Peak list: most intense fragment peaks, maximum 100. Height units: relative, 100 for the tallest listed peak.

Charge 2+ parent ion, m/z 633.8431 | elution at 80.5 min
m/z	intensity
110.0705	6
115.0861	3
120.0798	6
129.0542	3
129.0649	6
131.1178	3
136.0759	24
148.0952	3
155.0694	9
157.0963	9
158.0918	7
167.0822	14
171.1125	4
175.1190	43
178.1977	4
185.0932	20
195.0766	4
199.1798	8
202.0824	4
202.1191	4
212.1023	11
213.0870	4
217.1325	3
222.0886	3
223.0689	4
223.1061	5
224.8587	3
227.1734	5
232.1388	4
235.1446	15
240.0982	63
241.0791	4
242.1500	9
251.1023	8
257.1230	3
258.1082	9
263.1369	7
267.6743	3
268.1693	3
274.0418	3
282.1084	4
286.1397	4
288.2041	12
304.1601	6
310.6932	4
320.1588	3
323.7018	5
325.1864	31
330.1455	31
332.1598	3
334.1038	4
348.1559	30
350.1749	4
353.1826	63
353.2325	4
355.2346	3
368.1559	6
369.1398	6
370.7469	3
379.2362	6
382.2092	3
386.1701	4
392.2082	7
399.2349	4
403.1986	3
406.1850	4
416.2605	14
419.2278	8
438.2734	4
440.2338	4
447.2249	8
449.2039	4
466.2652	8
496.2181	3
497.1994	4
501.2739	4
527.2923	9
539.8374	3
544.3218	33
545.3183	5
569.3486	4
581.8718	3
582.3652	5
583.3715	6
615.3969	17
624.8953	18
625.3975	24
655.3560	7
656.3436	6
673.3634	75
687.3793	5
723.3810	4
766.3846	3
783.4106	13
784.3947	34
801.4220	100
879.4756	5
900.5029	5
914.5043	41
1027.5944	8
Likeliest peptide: [-17.0265]-QQLLQEQQLR, 99%
PTMs: cyclisation to pyroglutamate on the N-terminus | Chemical formula: C54H91N17O18 | Calculated mass: 1265.6728 Da | Precursor error: -0.9 ppm | Explained intensity: 59% | Order not shown by the fragments: Q1-Q2
Assigned peaks: 158.0918: y1-NH3; 175.1190: y1; 199.1798: internal LL-CO; 212.1023: a2; 222.0886: b2-H2O; 223.0689: b2-NH3; 227.1734: internal LL; 240.0982: b2; 242.1500: internal QL; 257.1230: internal QQ; 258.1082: internal QE; 288.2041: y2; 325.1864: a3; 353.1826: b3; 355.2346: internal QLL; 368.1559: internal QEQ-H2O; 386.1701: internal QEQ; 392.2082: y6-H2O++; 399.2349: y3-NH3; 416.2605: y3; 438.2734: a4; 466.2652: b4; 527.2923: y4-NH3; 544.3218: y4; 655.3560: y5-H2O; 656.3436: y5-NH3; 673.3634: y5; 783.4106: y6-H2O; 784.3947: y6-NH3; 801.4220: y6; 914.5043: y7; 1027.5944: y8

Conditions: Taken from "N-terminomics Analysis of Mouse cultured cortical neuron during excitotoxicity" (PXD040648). This one is from Mus musculus. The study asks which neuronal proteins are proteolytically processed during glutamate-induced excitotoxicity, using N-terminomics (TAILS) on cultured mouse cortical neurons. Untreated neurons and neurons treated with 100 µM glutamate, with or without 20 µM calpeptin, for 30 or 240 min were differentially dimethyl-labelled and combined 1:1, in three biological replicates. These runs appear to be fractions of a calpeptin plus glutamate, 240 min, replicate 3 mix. Conditions of this sample: strain: C57BL/6; material: primary cortical neurons (embryonic, 7 days in vitro); medium: neurobasal medium with B27; extract: N-terminal peptide enrichment (TAILS); fraction: fraction 1. Enzyme: trypsin. Acquired on LTQ Orbitrap with HCD.